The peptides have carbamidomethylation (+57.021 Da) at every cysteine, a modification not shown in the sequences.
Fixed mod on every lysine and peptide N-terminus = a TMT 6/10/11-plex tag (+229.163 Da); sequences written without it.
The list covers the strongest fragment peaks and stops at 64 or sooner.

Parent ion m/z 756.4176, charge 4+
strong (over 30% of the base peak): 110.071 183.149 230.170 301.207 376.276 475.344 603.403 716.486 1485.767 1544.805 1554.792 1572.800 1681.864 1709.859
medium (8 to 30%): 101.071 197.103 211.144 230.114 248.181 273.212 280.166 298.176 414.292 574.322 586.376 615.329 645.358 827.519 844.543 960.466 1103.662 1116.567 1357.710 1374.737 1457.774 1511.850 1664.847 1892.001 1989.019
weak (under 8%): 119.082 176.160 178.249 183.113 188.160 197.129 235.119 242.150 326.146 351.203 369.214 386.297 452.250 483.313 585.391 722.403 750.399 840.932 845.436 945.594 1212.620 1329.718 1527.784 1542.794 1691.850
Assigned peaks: [(110.071, "imm(H)"), (1681.864, "a13+"), (376.276, "y1+"), (1572.800, "b12+"), (230.170, "tag ion"), (475.344, "y2+"), (1709.859, "b13+"), (603.403, "y3+"), (1544.805, "a12+"), (183.149, "internal PL-CO"), (1485.767, "b11+"), (716.486, "y4+"), (1554.792, "b12-H2O+"), (301.207, "b1+"), (1357.710, "b10+"), (586.376, "y3-NH3+"), (414.292, "b2+"), (1457.774, "a11+"), (211.144, "internal PL"), (960.466, "b7+"), (298.176, "internal PLS"), (230.114, "internal TQ"), (280.166, "internal PLS-H2O"), (101.071, "imm(Q)"), (645.358, "b4+"), (574.322, "b3+"), (273.212, "a1+"), (1989.019, "b16-H2O+"), (827.519, "y5-NH3+"), (844.543, "y5+"), (615.329, "b9++"), (1103.662, "y8+"), (1116.567, "b8+"), (1329.718, "a10+"), (386.297, "a2+"), (585.391, "y3-H2O+"), (945.594, "y6+"), (845.436, "b6+"), (235.119, "internal HP"), (369.214, "internal PLSA"), (242.150, "internal LQ"), (1691.850, "b13-H2O+"), (1212.620, "b9-NH3+")]
Best match: ALCAEADRLQQSHPLSATQIQVK
Confidence: 99%
Mods: only the fixed ones
Formula: C124[13C]8H222N36[15N]2O40S
Bond coverage: 19 of 22
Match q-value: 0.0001
Protein match: Spectrin alpha chain, non-erythrocytic 1 (SPTAN1, Q13813)
Observed mass: 3021.641 Da
Order not shown by the fragments: E5-A6, P14-L15, S16-A17

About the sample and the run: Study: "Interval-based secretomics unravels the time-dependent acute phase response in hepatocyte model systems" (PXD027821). Taxonomy: Homo sapiens. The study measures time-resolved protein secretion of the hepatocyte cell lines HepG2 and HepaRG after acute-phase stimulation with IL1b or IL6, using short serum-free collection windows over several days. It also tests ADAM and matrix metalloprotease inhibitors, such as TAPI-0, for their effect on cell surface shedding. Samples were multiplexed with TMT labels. Sample details: material: secretome (cell culture supernatant). Protein cleavage by trypsin. The experiment used Q Exactive as its mass spectrometer.